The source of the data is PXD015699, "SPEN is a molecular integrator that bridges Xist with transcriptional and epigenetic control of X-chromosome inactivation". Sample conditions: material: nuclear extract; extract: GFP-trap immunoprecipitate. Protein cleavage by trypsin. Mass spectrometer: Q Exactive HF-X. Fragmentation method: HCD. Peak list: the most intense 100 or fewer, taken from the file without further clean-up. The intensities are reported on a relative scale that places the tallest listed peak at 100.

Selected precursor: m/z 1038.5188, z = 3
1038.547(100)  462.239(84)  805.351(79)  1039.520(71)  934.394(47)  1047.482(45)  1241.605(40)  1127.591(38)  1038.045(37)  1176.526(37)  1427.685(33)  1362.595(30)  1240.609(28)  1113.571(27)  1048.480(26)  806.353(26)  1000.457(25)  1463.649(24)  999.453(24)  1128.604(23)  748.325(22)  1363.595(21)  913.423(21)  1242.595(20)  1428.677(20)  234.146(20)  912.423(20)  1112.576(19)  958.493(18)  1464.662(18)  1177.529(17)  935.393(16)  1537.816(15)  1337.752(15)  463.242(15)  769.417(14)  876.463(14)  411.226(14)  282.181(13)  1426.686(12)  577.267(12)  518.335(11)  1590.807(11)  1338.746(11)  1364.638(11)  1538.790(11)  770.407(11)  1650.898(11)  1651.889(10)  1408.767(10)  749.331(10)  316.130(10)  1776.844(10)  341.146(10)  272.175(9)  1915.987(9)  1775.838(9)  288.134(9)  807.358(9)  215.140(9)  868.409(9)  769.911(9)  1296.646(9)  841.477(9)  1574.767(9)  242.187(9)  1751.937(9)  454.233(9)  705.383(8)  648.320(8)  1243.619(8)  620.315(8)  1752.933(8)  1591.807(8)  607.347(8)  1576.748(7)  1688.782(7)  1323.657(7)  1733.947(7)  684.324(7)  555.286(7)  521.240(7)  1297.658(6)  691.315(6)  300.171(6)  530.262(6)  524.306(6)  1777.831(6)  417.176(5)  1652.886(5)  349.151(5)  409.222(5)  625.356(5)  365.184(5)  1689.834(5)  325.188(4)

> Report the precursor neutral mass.
M = (m/z − 1.00728) × 3 = 3112.535 Da.

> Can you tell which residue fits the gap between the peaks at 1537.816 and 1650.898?
The gap is 113.082, which matches leucine or isoleucine (L/I), residue mass 113.084.

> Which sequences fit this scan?
KIPENLTETTPIAELTWELEGGNDPMSK (confidence 99%)

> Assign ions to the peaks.
y2 234.146, y3 365.184, y4 462.239, y5 577.267, y6 691.315, y7 748.325, y8 805.351, y9 934.394, y10 1047.482, y11 1176.526, y12 1362.595, y13 1463.649, y14 1576.748, y24^2 1323.657, b2 242.187, b10 1127.591, b12 1337.752, b13 1408.767, b14 1537.816, b14^2 769.417, b15 1650.898, b16 1751.937, b16^2 876.463, y26-H2O^2 1427.685, b10-H2O^2 555.286, b16-H2O 1733.947, int LT 215.140, int PIA 282.181, int TW 288.134, int WE 316.130, int PEN 341.146, int PIAE 411.226, int TWE 417.176, int IPEN 454.233, int PIAEL 524.306, int ELTW 530.262, int PIAELT 625.356, int PENLTE 684.324, y4 isotope 463.242, y7 isotope 749.331, y8 isotope 806.353, y8 2nd isotope 807.358, y9 isotope 935.393, y10 isotope 1048.480, b10 isotope 1128.604, y11 isotope 1177.529, b12 isotope 1338.746, y12 isotope 1363.595, y13 isotope 1464.662, b15 isotope 1651.889, b15 2nd isotope 1652.886, b16 isotope 1752.933

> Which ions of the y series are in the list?
y2, y3, y4, y5, y6, y7, y8, y9, y10, y11, y12, y13, y14 and y24.

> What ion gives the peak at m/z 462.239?
The ion y4 gives the peak at m/z 462.239; it corresponds to the last 4 residues (PMSK), charge 1+.

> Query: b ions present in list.
b2, b10, b12, b13, b14, b15 and b16.

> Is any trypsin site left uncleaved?
Uncut after K1; total 1.